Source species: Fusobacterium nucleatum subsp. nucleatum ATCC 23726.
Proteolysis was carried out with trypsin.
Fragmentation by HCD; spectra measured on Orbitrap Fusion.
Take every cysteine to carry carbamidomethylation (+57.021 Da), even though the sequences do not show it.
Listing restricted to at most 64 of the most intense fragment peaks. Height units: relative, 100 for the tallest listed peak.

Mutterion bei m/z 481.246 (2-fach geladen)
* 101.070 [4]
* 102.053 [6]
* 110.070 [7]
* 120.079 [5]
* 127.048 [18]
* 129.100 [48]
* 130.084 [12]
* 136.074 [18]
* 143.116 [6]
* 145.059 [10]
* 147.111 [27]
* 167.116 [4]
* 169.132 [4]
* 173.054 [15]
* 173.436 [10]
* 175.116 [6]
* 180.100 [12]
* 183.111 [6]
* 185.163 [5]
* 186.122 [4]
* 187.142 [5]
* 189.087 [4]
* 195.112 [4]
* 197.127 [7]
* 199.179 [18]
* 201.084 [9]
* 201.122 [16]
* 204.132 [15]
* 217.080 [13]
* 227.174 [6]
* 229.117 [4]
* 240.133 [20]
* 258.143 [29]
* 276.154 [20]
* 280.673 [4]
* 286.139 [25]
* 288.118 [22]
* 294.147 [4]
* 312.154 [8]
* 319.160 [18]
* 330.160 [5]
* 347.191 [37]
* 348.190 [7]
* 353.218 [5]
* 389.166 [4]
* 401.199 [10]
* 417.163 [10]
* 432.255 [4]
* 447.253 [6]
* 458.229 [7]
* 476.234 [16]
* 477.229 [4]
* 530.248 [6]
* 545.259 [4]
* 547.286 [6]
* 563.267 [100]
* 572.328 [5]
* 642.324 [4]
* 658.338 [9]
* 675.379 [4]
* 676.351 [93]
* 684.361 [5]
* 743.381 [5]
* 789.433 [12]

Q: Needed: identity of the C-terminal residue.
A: Residue: lysine (K).

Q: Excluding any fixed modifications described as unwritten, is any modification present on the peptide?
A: No reportable modification.

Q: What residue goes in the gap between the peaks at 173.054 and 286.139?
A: The gap comes to 113.085. The residue that fits is leucine or isoleucine (L/I), residue mass 113.084.

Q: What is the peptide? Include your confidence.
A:
- GDILSEAEK (prob. 99%)

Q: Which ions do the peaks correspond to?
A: 102.05 -> imm. E; 129.10 -> y1-H2O; 130.08 -> y1-NH3; 145.06 -> a2; 147.11 -> y1; 173.05 -> b2; 183.11 -> internal-LS-H2O; 189.09 -> internal-SE-CO; 199.18 -> internal-IL-CO; 201.08 -> internal-EA; 201.12 -> internal-LS; 217.08 -> internal-SE; 227.17 -> internal-IL; 229.12 -> internal-DI; 258.14 -> a3; 276.15 -> y2; 286.14 -> b3; 288.12 -> internal-SEA; 330.16 -> y3-NH3; 347.19 -> y3; 401.20 -> internal-LSEA; 417.16 -> internal-SEAE; 458.23 -> y4-H2O; 476.23 -> y4; 545.26 -> y5-H2O; 563.27 -> y5; 658.34 -> y6-H2O; 676.35 -> y6; 789.43 -> y7

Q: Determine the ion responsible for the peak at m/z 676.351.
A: m/z 676.351 is assigned as y6, that is, the last 6 residues (LSEAEK), charge 1+.

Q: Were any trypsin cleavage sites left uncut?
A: There are none.